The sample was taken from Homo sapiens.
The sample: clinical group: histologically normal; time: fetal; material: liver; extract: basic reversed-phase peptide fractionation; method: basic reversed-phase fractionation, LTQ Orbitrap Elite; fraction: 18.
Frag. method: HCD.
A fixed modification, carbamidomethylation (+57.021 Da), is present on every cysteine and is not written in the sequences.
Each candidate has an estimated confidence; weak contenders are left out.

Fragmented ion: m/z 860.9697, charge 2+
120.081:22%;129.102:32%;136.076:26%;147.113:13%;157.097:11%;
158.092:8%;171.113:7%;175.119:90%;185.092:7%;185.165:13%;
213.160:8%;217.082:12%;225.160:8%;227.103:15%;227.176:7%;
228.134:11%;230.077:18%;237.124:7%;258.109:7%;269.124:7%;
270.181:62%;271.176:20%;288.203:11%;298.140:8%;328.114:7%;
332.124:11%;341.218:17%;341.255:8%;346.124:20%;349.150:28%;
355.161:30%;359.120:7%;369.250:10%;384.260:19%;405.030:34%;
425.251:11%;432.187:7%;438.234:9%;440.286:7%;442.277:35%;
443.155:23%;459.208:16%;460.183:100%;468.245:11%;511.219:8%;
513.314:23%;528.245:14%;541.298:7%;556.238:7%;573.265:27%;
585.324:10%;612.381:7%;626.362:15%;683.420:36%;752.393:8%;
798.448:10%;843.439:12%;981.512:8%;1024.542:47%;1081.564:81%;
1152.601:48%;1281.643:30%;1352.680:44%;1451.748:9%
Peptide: GVLVAEAGPEDAVAPGLR, secure, 99%
Formula: C75H125N21O25 | Precursor error: +5.4 ppm | Intensity explained: 56% | Bonds covered: 14 of 17 | Observed mass: 1719.925 Da | Stretches of unproven order: G1-V2, P9-E10, P15-G16
Peak assignments: {"a_2+": 129.102, "b_2+": 157.097, "y_1-NH3+": 158.092, "internal VA": 171.113, "y_1+": 175.119, "internal VL-CO": 185.165, "internal VL": 213.160, "internal PE": 227.103, "internal EAG": 258.109, "b_3+": 270.181, "y_2-NH3+": 271.176, "y_2+": 288.203, "a_4+": 341.255, "internal EAGP": 355.161, "b_4+": 369.250, "y_4-NH3+": 425.251, "b_5+": 440.286, "y_4+": 442.277, "y_5+": 513.314, "y_6+": 612.381, "y_7+": 683.420, "y_8+": 798.448, "y_10+": 1024.542, "y_11+": 1081.564, "y_12+": 1152.601, "y_13+": 1281.643, "y_14+": 1352.680, "y_15+": 1451.748}